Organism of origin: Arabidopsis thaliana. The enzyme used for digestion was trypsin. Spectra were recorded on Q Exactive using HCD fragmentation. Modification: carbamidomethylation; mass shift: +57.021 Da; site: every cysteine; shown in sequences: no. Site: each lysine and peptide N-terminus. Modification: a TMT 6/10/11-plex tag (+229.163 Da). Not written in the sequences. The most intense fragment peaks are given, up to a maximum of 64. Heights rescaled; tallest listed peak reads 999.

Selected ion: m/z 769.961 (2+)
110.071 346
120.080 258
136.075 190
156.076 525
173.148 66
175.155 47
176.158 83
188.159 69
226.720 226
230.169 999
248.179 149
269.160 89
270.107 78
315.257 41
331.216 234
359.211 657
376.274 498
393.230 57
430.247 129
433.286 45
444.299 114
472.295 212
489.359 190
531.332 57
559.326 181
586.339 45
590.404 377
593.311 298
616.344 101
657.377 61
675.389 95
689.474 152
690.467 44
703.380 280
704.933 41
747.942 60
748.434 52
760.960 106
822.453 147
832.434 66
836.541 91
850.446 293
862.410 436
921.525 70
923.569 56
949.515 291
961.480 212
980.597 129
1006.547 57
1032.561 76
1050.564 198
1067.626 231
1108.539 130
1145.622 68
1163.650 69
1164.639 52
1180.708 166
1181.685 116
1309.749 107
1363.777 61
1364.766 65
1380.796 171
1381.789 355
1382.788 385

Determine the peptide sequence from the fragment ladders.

A neutral mass of 1537.907 Da follows from the precursor at m/z 769.961 with charge 2+.

With water plus a proton (19.018) as the starting point, the y ladder from the C-terminus reads:
y1 376.274: +357.256 = K(+229.16)
y2 489.359: +113.085 = L/I
y3 590.404: +101.045 = T
y4 689.474: +99.070 = V
y5 836.541: +147.067 = F
y6 923.569: +87.028 = S
y7 980.597: +57.028 = G
y8 1067.626: +87.029 = S
y9 1180.708: +113.082 = L/I
Between the last y ion and the whole peptide (MH+): 358.21 = E with the terminal +229.16

b series read N-terminus first; origin at a proton (1.007):
b1 359.211: +358.204 = E with the terminal +229.16
b2 472.295: +113.084 = L/I
b3 559.326: +87.031 = S
b4 616.344: +57.018 = G
b5 703.380: +87.036 = S
b6 850.446: +147.066 = F
b7 949.515: +99.069 = V
b8 1050.564: +101.049 = T
b9 1163.650: +113.086 = L/I
Last b ion to whole peptide (MH+, less water): 357.25 = K(+229.16)

ELSGSFVTLK matches; calculated mass 1537.912 Da. These steps cannot tell L from I.

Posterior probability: 99%
Labelled peaks:
230.169 → intact tag
359.211 → b1
376.274 → y1
590.404 → y3
850.446 → b6
949.515 → b7
703.380 → b5
120.080 → imm(F)
331.216 → a1
1067.626 → y8
472.295 → b2
1050.564 → b8
489.359 → y2
559.326 → b3
1180.708 → y9
689.474 → y4
822.453 → a6
980.597 → y7
444.299 → a2
760.960 → parent-18^2
616.344 → b4
675.389 → a5
836.541 → y5
1032.561 → b8-18
921.525 → a7
1163.650 → b9
832.434 → b6-18
531.332 → a3
923.569 → y6
1164.639 → b9 isotope
690.467 → y4 isotope